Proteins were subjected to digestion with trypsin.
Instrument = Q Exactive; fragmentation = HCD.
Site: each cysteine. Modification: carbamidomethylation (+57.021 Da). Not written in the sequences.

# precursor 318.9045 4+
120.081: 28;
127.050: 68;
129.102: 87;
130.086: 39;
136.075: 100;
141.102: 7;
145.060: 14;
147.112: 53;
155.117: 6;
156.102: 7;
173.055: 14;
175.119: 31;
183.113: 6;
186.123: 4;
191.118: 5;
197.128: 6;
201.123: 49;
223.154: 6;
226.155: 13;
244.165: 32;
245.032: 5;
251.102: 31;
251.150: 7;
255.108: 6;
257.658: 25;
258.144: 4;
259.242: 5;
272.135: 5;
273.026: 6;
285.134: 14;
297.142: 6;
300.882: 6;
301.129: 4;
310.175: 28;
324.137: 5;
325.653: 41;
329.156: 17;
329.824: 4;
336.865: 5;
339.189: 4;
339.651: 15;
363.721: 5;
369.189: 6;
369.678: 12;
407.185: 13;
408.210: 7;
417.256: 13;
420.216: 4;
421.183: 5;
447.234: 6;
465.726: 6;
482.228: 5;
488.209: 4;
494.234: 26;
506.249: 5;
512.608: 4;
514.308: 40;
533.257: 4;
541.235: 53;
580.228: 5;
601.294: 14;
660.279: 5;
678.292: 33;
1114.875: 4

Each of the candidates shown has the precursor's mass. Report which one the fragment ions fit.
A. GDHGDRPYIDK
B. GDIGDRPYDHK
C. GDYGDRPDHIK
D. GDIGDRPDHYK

It's D: GDIGDRPDHYK. Matched b and y ions: 2 for A, 6 for B, 2 for C and 8 for D.

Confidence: secure
Assignments: 147.11 = y1, 310.18 = y2, 447.23 = y3, 408.21 = y6++, 465.73 = y7++, 494.23 = y8++, 329.82 = y8+++, 173.06 = b2, 129.10 = y1-H2O, 130.09 = y1-NH3, 145.06 = a2, 258.14 = a3, 329.16 = internal GDR, 369.19 = internal DRP, 506.25 = internal RPDH, 136.08 = Imm-Y